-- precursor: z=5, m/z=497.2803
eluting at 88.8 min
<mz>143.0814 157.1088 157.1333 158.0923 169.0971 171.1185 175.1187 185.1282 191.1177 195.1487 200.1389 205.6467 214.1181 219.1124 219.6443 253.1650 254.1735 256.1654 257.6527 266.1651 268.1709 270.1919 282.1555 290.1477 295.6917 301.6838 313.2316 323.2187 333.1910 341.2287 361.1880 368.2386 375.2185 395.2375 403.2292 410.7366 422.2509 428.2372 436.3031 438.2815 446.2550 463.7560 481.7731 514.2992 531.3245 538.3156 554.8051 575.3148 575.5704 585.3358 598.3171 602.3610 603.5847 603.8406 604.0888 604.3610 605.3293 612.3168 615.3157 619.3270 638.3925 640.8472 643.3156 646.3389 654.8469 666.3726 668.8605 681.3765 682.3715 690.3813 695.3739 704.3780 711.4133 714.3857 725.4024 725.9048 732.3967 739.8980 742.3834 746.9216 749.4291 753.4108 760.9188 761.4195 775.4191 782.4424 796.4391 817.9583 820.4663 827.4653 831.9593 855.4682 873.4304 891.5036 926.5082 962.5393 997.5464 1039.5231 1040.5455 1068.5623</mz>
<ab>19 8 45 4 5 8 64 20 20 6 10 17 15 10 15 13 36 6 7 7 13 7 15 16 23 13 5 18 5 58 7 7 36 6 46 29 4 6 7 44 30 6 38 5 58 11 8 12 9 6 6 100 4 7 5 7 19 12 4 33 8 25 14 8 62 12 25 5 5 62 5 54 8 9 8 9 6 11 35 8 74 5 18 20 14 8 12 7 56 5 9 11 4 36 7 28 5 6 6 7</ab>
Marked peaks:
m/z 175.1187: y1 +R
m/z 290.1477: y2 +D
m/z 403.2292: y3 +L
m/z 531.3245: y4 +K
m/z 266.1651: y4²⁺
m/z 602.3610: y5 +A
m/z 301.6838: y5²⁺
m/z 749.4291: y6 +F
m/z 375.2185: y6²⁺
m/z 820.4663: y7 +A
m/z 410.7366: y7²⁺
m/z 891.5036: y8 +A
m/z 446.2550: y8²⁺
m/z 962.5393: y9 +A
m/z 481.7731: y9²⁺
m/z 538.3156: y10²⁺ +I
m/z 682.3715: y19³⁺
m/z 185.1282: b2 +AL
m/z 341.2287: b3 +R
m/z 171.1185: b3²⁺
m/z 438.2815: b4 +P
m/z 219.6443: b4²⁺
m/z 268.1709: b5²⁺ +P
m/z 666.3726: b6 +M
m/z 753.4108: b7 +S
m/z 554.8051: b10²⁺ +QAR
m/z 619.3270: b11²⁺ +E
m/z 654.8469: b12²⁺ +A
m/z 704.3780: b13²⁺ +V
m/z 760.9188: b14²⁺ +I
m/z 796.4391: b15²⁺ +A
m/z 831.9593: b16²⁺ +A
m/z 157.1088: y1-H2O
m/z 158.0923: y1-NH3
m/z 514.2992: y4-NH3
m/z 257.6527: y4-NH3²⁺
m/z 585.3358: y5-NH3
m/z 732.3967: y6-NH3
m/z 323.2187: b3-H2O
m/z 695.3739: b13-H2O²⁺
m/z 157.1333: a2
m/z 313.2316: a3
m/z 143.0814: internal AA
m/z 191.1177: internal AF-CO
m/z 200.1389: internal AK
m/z 214.1181: internal AAA
m/z 219.1124: internal AF
m/z 256.1654: internal IAA
m/z 270.1919: internal LR
m/z 361.1880: internal AAAF
m/z 761.4195: b14²⁺ isotope
What it could be:
#1 ALRPPMSQAREAVIAAAFAKLDR	near certain, 99%
Chemical formula: C109H184N34O30S
Precursor mass error: +0.5 ppm
Explained intensity: 69%
Precursor neutral mass: 2481.365 Da
Order not fixed by the main ion series: A1-L2, Q8-R10

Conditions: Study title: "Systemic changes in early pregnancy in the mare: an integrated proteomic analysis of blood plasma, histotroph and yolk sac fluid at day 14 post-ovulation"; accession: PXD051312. Sample origin: Equus caballus. Protease: trypsin. Acquired with HCD fragmentation.